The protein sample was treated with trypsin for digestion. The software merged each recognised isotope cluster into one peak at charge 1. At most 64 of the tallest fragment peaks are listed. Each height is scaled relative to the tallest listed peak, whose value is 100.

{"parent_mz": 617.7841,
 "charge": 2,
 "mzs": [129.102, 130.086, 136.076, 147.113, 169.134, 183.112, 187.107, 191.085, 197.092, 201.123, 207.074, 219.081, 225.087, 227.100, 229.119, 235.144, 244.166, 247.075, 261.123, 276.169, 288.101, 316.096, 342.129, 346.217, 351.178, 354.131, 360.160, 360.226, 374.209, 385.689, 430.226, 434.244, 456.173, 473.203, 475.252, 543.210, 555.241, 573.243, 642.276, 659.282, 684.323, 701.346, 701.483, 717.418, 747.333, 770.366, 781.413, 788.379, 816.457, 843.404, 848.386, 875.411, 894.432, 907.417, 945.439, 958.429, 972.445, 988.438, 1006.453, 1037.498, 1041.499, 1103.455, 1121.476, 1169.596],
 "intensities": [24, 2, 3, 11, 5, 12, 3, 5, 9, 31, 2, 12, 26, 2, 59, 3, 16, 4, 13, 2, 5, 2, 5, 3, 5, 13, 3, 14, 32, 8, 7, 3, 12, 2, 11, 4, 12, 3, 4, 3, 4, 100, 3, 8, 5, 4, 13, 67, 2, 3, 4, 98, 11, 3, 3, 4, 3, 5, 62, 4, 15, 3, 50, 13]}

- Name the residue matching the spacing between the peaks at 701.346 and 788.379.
  The peaks are 87.033 apart, matching serine (S) with residue mass 87.032.

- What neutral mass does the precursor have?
  1233.554 Da, i.e. (m/z − 1.00728) × 2.

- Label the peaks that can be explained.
  - y_1 +K, 147.113
- y_3 +NV, 360.226
- y_4 +D, 475.252
- y_6 +PE, 701.346
- y_6^2, 351.178
- y_7 +S, 788.379
- y_8 +S, 875.411
- y_9 +M, 1006.453
- y_10 +D, 1121.476
- b_2 +LD, 229.119
- b_3 +M, 360.160
- y_1-18, 129.102
- y_1-17, 130.086
- y_6-17, 684.323
- y_7-18, 770.366
- y_7-18^2, 385.689
- y_9-18, 988.438
- a_2, 201.123
- int. MS-28, 191.085
- int. MS, 219.081
- int. DM, 247.075
- int. PED, 342.129
- int. PEDN, 456.173
- int. PEDNV, 555.241

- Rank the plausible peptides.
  {"LDMSSPEDNVK": 0.99}

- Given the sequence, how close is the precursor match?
  Taking 617.7846 as the calculated m/z, the error equals -0.9 ppm.